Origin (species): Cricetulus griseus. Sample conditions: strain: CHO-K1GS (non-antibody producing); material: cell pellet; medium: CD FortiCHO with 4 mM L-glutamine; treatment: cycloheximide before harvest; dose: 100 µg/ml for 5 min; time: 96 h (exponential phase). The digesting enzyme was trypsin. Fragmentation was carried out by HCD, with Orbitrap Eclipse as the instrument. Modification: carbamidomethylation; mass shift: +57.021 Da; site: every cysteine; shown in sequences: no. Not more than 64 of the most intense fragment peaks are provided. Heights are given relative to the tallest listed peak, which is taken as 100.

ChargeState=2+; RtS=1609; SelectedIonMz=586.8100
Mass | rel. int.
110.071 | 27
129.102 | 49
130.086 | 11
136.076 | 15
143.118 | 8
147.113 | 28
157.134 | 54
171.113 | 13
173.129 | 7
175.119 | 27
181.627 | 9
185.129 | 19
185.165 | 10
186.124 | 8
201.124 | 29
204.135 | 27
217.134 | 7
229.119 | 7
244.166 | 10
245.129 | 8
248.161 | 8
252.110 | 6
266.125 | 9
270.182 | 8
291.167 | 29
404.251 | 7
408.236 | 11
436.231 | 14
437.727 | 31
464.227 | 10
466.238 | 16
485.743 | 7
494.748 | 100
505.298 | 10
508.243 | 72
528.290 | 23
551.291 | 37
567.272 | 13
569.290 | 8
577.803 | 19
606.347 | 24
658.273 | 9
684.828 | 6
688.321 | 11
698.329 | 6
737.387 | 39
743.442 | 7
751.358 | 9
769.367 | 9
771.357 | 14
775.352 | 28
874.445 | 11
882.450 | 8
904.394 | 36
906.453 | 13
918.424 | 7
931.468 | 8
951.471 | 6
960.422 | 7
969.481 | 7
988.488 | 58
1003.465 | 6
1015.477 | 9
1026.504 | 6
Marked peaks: y1 = 147.113, y2 = 204.135, y3 = 291.167, y4 = 404.251, y5 = 505.298, y6 = 606.347, y7 = 737.387, y8 = 874.445, y8^2 = 437.727, y9 = 931.468, y9^2 = 466.238, y10 = 988.488, y10^2 = 494.748, y11^2 = 551.291, b2 = 185.129, b5 = 436.231, b6 = 567.272, b8 = 769.367, b9 = 882.450, b10 = 969.481, b11 = 1026.504, y1-18 = 129.102, y1-17 = 130.086, y2-18 = 186.124, y10-18^2 = 485.743, b8-18 = 751.358, b10-18 = 951.471, a2 = 157.134, a5 = 408.236, parent-18^2 = 577.803, int. LG-28 = 143.118, int. LG = 171.113, int. LS-28 = 173.129, int. LS = 201.124, int. GGH = 252.110, imm. H = 110.071
Hits: {"ALGGHMTTLSGK": "99%"}
PTMs: none
Molecular formula: C49H85N15O16S
Theoretical neutral mass: 1171.6019 Da
Cleavages seen: 11 of 11
Order not fixed by the main ion series: none